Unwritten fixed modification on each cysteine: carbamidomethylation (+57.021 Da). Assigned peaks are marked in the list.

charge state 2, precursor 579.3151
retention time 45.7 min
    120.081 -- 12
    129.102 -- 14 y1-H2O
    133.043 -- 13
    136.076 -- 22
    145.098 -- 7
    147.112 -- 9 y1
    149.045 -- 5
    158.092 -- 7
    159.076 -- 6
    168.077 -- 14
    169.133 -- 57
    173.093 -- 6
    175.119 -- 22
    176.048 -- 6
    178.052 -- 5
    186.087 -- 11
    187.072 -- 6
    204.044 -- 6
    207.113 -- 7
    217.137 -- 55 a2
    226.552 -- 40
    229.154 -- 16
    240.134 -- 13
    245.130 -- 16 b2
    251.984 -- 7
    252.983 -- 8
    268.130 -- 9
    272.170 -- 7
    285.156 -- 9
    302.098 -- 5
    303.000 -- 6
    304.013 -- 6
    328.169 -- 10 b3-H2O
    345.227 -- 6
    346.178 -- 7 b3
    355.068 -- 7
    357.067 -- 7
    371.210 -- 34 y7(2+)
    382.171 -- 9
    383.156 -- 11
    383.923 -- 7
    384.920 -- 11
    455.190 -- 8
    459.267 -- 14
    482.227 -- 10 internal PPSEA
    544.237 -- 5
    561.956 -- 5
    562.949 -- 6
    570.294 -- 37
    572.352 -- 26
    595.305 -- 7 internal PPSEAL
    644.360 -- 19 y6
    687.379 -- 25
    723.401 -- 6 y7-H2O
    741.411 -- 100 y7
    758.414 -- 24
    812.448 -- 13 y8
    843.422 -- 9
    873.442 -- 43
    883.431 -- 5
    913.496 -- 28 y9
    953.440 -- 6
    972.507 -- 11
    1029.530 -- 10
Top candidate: LMTAPPSEALK (almost certain)
Elemental formula: C51H88N12O16S
Precursor error: -0.5 ppm
Share of listed intensity explained: 34%
Source protein: ATP synthase subunit a (atpB, A0ABX5QTW2)
Order not fixed by the main ion series: L1-M2, P6-L10
Probable co-eluting peptide: QGVDADINGLR [z=2] - 175.12 y1, 186.09 b2, 285.16 b3, 459.27 y4, 572.35 y5, 687.38 y6, 758.41 y7, 873.44 y8, 972.51 y9, 1029.53 y10

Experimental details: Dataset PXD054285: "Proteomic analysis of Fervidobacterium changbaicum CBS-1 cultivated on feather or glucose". organism=Fervidobacterium changbaicum. Sample details: strain: CBS-1; genome: CP026721. Enzyme used for proteolysis: trypsin. The instrument was Orbitrap Exploris 480.